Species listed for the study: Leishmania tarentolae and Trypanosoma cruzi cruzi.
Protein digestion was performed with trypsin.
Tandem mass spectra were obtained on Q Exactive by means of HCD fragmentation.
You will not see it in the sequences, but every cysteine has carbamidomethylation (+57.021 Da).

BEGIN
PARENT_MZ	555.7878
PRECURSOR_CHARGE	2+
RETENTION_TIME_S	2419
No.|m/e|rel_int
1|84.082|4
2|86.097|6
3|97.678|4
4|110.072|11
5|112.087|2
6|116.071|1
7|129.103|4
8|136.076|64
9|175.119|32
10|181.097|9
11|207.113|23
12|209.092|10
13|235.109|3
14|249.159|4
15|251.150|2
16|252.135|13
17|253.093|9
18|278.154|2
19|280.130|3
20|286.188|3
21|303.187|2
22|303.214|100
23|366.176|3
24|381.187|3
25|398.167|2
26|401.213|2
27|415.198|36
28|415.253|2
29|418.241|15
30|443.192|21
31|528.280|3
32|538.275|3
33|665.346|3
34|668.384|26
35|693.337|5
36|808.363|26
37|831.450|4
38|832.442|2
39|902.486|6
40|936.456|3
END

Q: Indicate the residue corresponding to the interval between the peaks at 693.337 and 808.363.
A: The separation is 115.026, consistent with aspartate (D) at residue mass 115.027.

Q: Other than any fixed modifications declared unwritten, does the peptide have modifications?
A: Yes, the peptide carries cyclisation to pyroglutamate on the N-terminus.

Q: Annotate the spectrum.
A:
175.12,y1
303.21,y2
418.24,y3
278.15,y4++
668.38,y5
831.45,y6
902.49,y7
209.09,b2
280.13,b3
443.19,b4
693.34,b6
808.36,b7
936.46,b8
286.19,y2-NH3
401.21,y3-NH3
181.10,a2
252.14,a3
415.20,a4
665.35,a6
207.11,internal-AY-CO
235.11,internal-AY
251.15,internal-IH
253.09,internal-HD
366.18,internal-IHD
381.19,internal-HDK
84.08,immonium K-NH3
86.10,immonium L/I
110.07,immonium H
112.09,immonium R-NH3
136.08,immonium Y

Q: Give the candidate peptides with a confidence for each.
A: [Gln->pyro-Glu]-QPAYIHDKR
Match confidence: 0.99
Close rivals: none

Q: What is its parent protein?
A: Uncharacterized protein (LtaPh_1612200, A0A640KCQ4, Leishmania tarentolae), residues 73 to 81.

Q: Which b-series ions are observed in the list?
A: b2, b3, b4, b6, b7 and b8.